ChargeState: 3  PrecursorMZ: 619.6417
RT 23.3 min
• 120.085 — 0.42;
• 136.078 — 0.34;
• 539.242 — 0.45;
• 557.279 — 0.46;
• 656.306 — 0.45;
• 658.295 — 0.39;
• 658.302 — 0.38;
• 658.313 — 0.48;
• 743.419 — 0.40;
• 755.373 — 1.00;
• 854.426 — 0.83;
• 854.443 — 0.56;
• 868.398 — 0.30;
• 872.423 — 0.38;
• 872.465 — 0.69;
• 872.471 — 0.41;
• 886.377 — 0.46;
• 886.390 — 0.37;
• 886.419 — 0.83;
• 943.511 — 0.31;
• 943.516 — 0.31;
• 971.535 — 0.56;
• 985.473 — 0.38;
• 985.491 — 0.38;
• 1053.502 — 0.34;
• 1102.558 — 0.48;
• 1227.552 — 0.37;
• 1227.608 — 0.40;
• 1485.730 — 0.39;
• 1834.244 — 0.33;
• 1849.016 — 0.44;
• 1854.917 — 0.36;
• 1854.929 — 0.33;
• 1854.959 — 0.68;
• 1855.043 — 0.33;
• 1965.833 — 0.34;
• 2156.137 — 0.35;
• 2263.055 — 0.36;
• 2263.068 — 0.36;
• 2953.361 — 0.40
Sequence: RPSTDTITVMVENSHGL, probability 0.90
Modifications: none | Formula: C77H129N23O28S | Precursor error: -3.5 ppm | Explained intensity: 39% | Cleavages seen: 6 of 16 | Observed mass: 1855.903 Da | Order not shown by the fragments: R1-D5, I7-T8, E12-L17
Peak annotations: {"y6": 656.306, "y7": 755.373, "y8": 886.419, "y9": 985.473, "b5": 557.279, "b6": 658.313, "b8": 872.465, "b9": 971.535, "b10": 1102.558, "y8-H2O": 868.398, "b8-H2O": 854.443, "b16-H2O(2+)": 854.426}

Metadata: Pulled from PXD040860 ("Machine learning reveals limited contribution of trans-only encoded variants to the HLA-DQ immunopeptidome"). This one is from Homo sapiens. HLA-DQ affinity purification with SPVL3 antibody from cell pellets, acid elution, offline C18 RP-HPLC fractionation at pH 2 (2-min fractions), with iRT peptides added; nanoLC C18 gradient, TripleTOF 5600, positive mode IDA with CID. Experimental condition: run type: fraction series; strain: IHW09052; material: HLA-homozygous B lymphoblastoid cells; medium: RPMI with 15% fetal bovine serum and sodium pyruvate; extract: HLA-DQ-bound peptides (SPVL3 antibody affinity eluate); fraction: RP-HPLC fraction 23. The samples were not digested with a protease. The peptides were measured on TripleTOF 5600.